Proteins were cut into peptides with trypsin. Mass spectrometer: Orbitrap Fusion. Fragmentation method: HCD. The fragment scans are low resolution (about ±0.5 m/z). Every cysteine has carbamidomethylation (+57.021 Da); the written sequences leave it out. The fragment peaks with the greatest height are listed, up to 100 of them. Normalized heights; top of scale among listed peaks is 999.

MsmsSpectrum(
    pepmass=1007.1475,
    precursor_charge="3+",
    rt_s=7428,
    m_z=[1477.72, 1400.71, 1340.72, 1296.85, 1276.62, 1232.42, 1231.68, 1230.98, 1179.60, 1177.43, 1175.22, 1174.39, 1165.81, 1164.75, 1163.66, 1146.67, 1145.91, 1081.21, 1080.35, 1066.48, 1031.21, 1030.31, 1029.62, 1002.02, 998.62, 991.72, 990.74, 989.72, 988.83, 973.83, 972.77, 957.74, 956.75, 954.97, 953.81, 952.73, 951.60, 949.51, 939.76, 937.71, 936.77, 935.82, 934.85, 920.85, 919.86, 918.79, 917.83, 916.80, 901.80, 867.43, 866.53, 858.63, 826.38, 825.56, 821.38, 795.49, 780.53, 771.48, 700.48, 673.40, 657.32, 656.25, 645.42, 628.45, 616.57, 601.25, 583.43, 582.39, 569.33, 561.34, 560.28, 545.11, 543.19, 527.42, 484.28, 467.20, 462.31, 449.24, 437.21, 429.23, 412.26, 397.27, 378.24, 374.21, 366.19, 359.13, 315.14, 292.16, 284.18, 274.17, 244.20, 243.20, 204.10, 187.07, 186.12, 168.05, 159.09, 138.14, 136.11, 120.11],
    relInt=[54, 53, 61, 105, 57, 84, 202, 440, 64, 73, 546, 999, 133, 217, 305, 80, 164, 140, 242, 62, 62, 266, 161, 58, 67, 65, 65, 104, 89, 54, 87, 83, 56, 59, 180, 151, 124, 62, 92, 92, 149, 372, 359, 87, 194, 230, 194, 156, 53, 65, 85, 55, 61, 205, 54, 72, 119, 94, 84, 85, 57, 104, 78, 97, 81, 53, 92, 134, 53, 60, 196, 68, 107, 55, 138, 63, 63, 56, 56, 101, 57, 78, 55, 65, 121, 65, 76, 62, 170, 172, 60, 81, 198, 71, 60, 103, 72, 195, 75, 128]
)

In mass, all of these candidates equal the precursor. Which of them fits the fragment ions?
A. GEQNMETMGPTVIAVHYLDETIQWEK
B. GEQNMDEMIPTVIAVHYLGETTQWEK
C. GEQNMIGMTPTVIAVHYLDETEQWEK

Answer: C

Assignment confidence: 99%
Peak assignments:
m/z 136.11: imm(Y)
m/z 187.07: b2
m/z 315.14: b3
m/z 429.23: b4
m/z 462.31: y3
m/z 543.19: b5-17
m/z 560.28: b5
m/z 561.34: b5 M+1
m/z 656.25: b6-17
m/z 657.32: b6-17 M+1
m/z 673.40: b6
m/z 949.51: y7
m/z 1029.62: y17^2+
m/z 1080.35: y18^2+
m/z 1145.91: y19^2+
m/z 1174.39: y20^2+
m/z 1177.43: y9
m/z 1230.98: y21^2+
m/z 1340.72: y10
m/z 1477.72: y11